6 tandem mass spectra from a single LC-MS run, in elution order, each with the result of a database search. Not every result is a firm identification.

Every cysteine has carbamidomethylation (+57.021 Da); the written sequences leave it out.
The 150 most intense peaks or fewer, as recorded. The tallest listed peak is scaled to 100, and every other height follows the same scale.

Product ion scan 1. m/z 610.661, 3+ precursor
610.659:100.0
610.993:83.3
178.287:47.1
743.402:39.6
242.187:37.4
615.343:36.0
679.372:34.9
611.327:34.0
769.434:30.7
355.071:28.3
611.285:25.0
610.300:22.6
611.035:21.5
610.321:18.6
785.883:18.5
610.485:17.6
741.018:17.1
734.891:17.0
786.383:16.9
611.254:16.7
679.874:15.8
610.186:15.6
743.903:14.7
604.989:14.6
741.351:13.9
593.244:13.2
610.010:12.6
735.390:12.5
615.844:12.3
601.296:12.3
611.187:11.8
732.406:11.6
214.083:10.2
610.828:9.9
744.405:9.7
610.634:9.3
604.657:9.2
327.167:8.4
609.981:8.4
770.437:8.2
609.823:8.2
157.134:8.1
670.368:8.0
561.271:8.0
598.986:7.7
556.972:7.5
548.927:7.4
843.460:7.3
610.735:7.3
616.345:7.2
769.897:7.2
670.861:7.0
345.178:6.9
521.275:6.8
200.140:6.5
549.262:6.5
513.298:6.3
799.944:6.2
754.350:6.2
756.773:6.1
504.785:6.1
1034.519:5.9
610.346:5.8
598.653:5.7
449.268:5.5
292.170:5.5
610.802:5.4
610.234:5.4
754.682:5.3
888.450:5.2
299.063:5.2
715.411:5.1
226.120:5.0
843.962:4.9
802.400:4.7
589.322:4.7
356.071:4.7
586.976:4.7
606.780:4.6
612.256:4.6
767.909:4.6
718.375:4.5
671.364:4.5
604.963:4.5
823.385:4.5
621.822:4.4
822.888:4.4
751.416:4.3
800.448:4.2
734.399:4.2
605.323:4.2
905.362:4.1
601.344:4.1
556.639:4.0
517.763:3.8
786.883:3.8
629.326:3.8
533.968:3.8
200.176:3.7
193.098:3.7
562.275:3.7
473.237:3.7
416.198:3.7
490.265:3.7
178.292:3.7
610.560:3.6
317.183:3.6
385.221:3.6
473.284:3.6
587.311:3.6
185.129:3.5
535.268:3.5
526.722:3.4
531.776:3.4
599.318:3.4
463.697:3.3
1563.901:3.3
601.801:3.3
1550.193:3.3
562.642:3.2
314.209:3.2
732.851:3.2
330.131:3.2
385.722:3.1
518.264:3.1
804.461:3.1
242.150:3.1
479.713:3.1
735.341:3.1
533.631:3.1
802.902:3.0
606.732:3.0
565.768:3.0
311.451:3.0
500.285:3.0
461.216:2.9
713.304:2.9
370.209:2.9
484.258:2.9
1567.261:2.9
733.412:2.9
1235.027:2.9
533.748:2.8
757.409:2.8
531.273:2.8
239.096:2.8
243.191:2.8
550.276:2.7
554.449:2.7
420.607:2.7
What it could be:
1) GSSLQQGFQKPAQAVNR[Methyl] | high, 85%
Monoisotopic mass: 1828.9544 Da
Interpreted peaks: b3-H2O (214.083) | a4 (317.183) | b4-H2O (327.167) | b4 (345.178) | int. LQQ (370.209) | y7²⁺ (385.221) | y7²⁺ 13C (385.722) | y8²⁺ (449.268) | int. QQGF (461.216) | b5 (473.237) | y4 (473.284) | y9-NH3²⁺ (504.785) | y9²⁺ (513.298) | b10²⁺ (531.273) | b10²⁺ 13C (531.776) | y14³⁺ (533.631) | y14³⁺ 13C (533.968) | y15³⁺ (562.642) | b6 (601.296) | y5 (601.344) | p-H2O³⁺ (604.657) | p-NH3³⁺ (604.989) | p-NH3³⁺ 13C (605.323) | p³⁺ (610.659) | y11²⁺ (615.343) | y11²⁺ 13C (615.844) | y11²⁺ 13C2 (616.345) | y12-NH3²⁺ (670.861) | y12-NH3²⁺ 13C (671.364) | y12²⁺ (679.372) | y12²⁺ 13C (679.874) | y13-NH3²⁺ (734.891) | y13-NH3²⁺ 13C (735.390) | y13²⁺ (743.402) | y13²⁺ 13C (743.903) | y13²⁺ 13C2 (744.405) | y7 (769.434) | y7 13C (770.437) | y14²⁺ (799.944) | y14²⁺ 13C (800.448) | y15²⁺ (843.460) | y15²⁺ 13C (843.962)

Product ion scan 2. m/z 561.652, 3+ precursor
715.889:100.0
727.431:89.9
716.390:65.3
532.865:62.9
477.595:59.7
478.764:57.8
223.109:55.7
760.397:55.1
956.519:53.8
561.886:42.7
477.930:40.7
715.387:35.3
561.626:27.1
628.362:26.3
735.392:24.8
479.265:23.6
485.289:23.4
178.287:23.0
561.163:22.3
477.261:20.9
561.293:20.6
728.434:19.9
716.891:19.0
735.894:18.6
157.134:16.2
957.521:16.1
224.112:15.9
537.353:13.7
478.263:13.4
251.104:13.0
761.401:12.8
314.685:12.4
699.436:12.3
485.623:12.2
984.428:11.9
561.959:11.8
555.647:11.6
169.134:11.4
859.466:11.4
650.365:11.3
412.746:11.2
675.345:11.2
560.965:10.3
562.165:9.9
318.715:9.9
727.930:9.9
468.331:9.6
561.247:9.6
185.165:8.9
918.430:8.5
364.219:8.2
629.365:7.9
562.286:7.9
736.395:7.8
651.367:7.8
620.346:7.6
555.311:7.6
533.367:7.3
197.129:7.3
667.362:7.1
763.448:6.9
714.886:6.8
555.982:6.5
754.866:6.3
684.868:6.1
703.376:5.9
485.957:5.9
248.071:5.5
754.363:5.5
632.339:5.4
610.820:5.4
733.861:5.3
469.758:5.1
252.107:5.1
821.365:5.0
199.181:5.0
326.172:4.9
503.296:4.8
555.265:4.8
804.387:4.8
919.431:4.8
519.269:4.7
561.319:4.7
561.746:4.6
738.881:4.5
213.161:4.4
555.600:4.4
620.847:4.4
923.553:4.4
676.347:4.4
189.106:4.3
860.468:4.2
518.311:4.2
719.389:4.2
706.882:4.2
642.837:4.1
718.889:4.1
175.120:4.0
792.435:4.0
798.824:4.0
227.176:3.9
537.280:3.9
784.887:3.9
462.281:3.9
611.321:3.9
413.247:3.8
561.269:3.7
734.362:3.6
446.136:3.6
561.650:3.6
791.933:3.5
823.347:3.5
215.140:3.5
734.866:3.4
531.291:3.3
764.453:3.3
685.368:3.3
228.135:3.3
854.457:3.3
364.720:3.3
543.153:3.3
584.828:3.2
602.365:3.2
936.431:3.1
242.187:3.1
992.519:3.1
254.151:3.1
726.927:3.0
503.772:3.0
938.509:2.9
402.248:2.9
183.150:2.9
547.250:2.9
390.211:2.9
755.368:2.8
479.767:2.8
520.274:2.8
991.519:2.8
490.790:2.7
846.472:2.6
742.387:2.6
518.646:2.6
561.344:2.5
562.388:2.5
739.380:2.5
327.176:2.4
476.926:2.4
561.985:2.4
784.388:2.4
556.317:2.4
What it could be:
1) RVLVCVPVGATQVER | very high, 99%
Monoisotopic mass: 1681.9298 Da
Interpreted peaks: y1 (175.120) | int. VGA (228.135) | int. PVG (254.151) | b5²⁺ (314.685) | b6²⁺ (364.219) | b6²⁺ 13C (364.720) | b7²⁺ (412.746) | b7²⁺ 13C (413.247) | b8²⁺ (462.281) | b4 (468.331) | y9-H2O²⁺ (469.758) | y9²⁺ (478.764) | y9²⁺ 13C (479.265) | y9²⁺ 13C2 (479.767) | b9²⁺ (490.790) | y4 (531.291) | p-H2O³⁺ (555.647) | p-H2O³⁺ 13C (555.982) | p-H2O³⁺ 13C2 (556.317) | p³⁺ (561.650) | b5 (628.362) | b5 13C (629.365) | y5 (632.339) | a6 (699.436) | y6 (703.376) | b6 (727.431) | b6 13C (728.434) | y7-H2O (742.387) | y7 (760.397) | y7 13C (761.401) | y8 (859.466) | y8 13C (860.468) | b8 (923.553) | y9-H2O (938.509) | y9 (956.519) | y9 13C (957.521)

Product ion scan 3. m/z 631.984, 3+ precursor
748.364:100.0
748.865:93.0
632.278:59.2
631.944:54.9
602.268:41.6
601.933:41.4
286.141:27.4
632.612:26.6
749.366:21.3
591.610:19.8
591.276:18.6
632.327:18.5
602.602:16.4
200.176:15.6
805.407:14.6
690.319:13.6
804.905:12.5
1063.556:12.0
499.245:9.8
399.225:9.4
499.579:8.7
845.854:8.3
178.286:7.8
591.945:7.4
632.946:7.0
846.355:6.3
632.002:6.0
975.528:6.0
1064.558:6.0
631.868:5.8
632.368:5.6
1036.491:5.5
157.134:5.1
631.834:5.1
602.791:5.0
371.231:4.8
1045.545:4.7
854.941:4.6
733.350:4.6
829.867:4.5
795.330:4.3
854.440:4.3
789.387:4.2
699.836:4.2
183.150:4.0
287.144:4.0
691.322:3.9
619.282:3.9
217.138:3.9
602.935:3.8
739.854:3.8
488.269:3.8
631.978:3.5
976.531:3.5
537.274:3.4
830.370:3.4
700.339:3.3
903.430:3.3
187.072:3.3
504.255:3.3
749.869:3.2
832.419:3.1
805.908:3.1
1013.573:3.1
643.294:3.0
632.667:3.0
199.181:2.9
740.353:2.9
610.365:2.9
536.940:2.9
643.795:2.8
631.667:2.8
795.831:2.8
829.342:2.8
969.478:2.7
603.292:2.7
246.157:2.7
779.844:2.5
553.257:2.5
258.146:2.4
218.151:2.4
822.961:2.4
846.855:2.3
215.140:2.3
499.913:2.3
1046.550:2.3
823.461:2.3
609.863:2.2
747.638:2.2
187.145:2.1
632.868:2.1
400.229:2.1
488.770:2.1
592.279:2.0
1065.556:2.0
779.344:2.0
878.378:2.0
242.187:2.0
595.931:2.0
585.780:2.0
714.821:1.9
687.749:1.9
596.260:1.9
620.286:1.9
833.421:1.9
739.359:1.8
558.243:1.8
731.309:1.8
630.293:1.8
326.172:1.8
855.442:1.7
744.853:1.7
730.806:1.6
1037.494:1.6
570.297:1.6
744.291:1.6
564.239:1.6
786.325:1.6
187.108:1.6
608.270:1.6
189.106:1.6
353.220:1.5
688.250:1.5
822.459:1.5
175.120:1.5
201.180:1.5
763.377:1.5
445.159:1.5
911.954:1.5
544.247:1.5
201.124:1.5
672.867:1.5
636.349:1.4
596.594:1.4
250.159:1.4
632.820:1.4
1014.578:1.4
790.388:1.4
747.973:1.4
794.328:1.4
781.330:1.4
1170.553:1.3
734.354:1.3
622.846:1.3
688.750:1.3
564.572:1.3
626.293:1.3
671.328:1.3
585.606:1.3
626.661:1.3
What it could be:
1) ADVLPLDSNHVNTE[Methyl]EAR | low, 45%
2) ADVLPLDSNHVNTEE[Methyl]AR | low, 45%
The doubt is over which residue is modified.
Interpreted peaks (top candidate): y1 (175.120) | b2 (187.072) | y2 (246.157) | a3 (258.146) | b3 (286.141) | b3 13C (287.144) | int. PLD (326.172) | a4 (371.231) | b4 (399.225) | b4 13C (400.229) | y14³⁺ (536.940) | y14³⁺ 13C (537.274) | y10²⁺ (585.780) | y11²⁺ (643.294) | y11²⁺ 13C (643.795) | y12²⁺ (699.836) | y12²⁺ 13C (700.339) | y6 (733.350) | y6 13C (734.354) | y13-H2O²⁺ (739.359) | y13-NH3²⁺ (739.854) | y13-NH3²⁺ 13C (740.353) | y13²⁺ (748.364) | y13²⁺ 13C (748.865) | y13²⁺ 13C2 (749.366) | y13²⁺ 13C3 (749.869) | y14²⁺ (804.905) | y14²⁺ 13C (805.407) | y14²⁺ 13C2 (805.908) | y7 (832.419) | y7 13C (833.421) | y15²⁺ (854.440) | y15²⁺ 13C (854.941) | y15²⁺ 13C2 (855.442) | y16²⁺ (911.954) | y8 (969.478) | y10 (1170.553)

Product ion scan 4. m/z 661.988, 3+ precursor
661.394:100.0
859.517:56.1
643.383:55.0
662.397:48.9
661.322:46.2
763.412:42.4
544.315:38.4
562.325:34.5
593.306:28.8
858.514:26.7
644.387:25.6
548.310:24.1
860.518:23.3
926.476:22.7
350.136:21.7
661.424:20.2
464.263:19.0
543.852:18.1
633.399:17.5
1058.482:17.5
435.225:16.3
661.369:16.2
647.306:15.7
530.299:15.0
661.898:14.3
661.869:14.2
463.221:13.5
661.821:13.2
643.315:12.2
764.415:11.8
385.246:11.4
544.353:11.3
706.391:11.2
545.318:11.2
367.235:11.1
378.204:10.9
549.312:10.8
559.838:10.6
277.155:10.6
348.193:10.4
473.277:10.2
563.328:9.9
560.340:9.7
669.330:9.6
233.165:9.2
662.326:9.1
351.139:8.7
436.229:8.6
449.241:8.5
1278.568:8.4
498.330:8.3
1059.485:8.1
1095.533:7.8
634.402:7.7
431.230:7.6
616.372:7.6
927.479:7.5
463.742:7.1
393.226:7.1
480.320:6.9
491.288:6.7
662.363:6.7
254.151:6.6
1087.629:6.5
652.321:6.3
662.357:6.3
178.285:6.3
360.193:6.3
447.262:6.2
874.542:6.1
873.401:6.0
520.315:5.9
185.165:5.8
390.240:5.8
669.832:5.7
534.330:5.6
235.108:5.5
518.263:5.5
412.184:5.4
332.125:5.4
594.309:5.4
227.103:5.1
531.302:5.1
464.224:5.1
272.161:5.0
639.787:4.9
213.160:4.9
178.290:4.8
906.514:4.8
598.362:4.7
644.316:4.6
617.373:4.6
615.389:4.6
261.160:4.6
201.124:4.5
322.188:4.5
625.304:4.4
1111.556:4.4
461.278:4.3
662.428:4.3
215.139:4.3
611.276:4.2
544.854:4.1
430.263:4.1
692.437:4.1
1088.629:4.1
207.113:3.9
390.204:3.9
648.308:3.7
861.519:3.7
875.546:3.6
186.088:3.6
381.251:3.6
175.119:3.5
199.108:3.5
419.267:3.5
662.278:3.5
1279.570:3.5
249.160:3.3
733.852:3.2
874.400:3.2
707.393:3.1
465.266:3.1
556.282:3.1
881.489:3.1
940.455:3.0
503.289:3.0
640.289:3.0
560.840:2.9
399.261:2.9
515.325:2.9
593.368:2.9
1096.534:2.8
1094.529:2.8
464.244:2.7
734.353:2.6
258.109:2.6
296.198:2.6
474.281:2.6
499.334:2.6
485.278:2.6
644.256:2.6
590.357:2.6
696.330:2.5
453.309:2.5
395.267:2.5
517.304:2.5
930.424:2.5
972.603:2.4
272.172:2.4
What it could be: no reliable match

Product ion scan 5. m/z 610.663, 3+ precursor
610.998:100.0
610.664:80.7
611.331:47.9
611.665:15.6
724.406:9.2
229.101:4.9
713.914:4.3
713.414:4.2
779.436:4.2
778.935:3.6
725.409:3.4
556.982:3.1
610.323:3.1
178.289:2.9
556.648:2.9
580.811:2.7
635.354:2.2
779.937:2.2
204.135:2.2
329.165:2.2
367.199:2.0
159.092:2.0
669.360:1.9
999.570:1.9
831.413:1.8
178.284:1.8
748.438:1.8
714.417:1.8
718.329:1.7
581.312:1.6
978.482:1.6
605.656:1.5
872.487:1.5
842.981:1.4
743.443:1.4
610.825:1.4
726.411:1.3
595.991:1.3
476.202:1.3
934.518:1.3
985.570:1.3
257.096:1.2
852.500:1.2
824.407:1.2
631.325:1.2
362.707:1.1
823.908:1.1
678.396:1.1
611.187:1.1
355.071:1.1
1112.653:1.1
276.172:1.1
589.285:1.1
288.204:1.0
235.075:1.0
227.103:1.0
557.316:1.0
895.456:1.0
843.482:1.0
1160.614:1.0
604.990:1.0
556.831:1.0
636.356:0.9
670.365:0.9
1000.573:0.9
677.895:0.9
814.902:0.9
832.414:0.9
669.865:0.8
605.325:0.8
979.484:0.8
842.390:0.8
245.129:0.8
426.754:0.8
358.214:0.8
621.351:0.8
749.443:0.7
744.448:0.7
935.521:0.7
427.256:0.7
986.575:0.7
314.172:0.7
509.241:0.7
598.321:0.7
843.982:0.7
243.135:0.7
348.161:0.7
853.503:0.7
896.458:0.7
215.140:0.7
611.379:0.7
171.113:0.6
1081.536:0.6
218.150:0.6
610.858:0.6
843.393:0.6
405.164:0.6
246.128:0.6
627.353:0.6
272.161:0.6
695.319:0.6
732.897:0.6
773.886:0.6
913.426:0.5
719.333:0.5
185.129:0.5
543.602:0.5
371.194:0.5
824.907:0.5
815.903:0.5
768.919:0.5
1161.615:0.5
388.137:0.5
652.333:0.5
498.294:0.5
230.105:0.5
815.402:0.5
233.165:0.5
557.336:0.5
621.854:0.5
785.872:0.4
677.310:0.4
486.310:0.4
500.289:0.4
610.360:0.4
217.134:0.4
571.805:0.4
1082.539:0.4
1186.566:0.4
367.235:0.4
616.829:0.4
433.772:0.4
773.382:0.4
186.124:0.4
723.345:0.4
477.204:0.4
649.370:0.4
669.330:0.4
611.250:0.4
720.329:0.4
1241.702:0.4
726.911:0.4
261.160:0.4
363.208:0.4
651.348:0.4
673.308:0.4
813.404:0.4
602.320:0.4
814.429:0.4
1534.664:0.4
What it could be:
1) QVLEQAPEWLNGFVAK as its M+1 isotope | moderate, 70%
Interpreted peaks: imm(W) (159.092) | y2 (218.150) | y5²⁺ (261.160) | y10-H2O²⁺ (571.805) | y10²⁺ (580.811) | y10²⁺ 13C (581.312) | b5 (598.321) | p³⁺ (610.323) | y6 (635.354) | y6 13C (636.356) | b6-H2O (651.348) | b6-NH3 (652.333) | b6 (669.360) | b6 13C (670.365) | y7 (748.438) | y7 13C (749.443) | b8 (895.456) | b8 13C (896.458) | y8 (934.518) | y8 13C (935.521) | b9 (1081.536) | b9 13C (1082.539) | y10 (1160.614) | y10 13C (1161.615)

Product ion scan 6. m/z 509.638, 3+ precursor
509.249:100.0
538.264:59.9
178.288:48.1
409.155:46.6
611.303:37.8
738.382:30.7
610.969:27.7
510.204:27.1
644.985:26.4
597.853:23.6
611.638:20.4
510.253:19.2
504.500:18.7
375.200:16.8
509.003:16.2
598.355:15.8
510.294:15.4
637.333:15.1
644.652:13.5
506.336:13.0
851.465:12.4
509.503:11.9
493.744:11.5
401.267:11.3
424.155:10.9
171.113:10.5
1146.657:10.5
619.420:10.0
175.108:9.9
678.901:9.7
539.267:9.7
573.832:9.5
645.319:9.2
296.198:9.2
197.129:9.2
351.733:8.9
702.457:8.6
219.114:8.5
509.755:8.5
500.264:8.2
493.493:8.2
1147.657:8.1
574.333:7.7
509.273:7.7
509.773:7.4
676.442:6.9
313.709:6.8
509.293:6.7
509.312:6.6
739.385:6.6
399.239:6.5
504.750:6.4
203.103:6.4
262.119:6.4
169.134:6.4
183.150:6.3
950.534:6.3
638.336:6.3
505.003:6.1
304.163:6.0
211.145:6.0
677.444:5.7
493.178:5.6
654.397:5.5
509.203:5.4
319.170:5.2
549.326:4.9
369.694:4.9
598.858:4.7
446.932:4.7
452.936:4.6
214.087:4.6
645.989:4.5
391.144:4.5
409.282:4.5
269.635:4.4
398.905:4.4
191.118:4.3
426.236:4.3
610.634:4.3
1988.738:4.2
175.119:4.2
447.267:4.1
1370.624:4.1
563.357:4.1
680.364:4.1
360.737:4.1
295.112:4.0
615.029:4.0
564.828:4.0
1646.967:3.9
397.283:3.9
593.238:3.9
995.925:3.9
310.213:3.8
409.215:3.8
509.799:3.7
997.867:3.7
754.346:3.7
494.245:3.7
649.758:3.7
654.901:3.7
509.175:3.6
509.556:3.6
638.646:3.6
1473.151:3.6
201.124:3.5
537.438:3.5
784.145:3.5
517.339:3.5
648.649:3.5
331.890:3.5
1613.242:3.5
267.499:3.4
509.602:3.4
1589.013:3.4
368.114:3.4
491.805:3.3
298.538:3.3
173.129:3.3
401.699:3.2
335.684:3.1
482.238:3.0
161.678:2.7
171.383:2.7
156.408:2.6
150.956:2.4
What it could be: unknown

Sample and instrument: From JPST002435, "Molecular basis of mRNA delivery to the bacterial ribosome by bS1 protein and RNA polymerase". The sample under study is from Escherichia coli. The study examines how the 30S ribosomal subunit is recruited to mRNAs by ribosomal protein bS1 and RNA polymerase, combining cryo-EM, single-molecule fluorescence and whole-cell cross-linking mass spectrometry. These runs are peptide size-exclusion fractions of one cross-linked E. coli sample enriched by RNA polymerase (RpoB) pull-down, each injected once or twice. Experimental condition: fraction: peptide SEC fraction 10. Protease for the digest: trypsin. Run on Orbitrap Fusion Lumos, fragmented with HCD.